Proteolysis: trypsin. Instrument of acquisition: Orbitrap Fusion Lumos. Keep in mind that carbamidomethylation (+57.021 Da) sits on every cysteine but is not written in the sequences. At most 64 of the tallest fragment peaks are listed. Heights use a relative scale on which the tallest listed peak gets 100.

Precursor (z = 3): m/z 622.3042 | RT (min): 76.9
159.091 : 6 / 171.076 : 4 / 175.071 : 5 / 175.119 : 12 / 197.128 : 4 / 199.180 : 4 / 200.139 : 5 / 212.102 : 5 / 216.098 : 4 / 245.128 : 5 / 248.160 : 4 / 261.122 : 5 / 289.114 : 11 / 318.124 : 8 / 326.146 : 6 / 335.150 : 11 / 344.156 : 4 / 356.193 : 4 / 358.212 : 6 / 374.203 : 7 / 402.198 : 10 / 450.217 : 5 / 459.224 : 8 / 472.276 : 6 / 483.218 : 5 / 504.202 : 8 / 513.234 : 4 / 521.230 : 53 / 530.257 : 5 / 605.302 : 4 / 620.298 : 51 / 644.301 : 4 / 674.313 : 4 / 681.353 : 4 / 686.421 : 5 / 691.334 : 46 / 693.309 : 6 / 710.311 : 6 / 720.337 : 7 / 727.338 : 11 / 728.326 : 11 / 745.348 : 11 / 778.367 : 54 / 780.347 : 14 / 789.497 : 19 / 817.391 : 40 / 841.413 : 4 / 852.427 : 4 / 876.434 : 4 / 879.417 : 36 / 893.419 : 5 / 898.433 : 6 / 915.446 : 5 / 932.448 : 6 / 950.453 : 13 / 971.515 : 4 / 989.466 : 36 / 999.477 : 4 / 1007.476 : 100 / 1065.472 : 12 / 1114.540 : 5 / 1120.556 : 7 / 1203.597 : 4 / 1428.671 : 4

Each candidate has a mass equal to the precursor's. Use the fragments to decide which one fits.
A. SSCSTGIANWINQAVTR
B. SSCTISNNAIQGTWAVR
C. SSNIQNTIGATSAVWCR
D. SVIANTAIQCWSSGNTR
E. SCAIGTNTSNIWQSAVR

C fits best. For the b and y ions, the match counts are 2 for A, 2 for B, 18 for C, 1 for D and 1 for E.

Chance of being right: 99%
Identified fragments:
mz,ion
175.119,y1
335.150,y2
521.230,y3
261.122,y3++
620.298,y4
691.334,y5
778.367,y6
879.417,y7
950.453,y8
1007.476,y9
1120.556,y10
175.071,b2
289.114,b3
402.198,b4
530.257,b5
644.301,b6
745.348,b7
915.446,b9
318.124,y2-NH3
504.202,y3-NH3
674.313,y5-NH3
932.448,y8-H2O
989.466,y9-H2O
1203.597,y11-H2O
513.234,b5-NH3
727.338,b7-H2O
728.326,b7-NH3
841.413,b8-NH3
898.433,b9-NH3
374.203,a4
216.098,internal NT
326.146,internal QNT-H2O
344.156,internal QNT
356.193,internal NIQ
159.091,imm(W)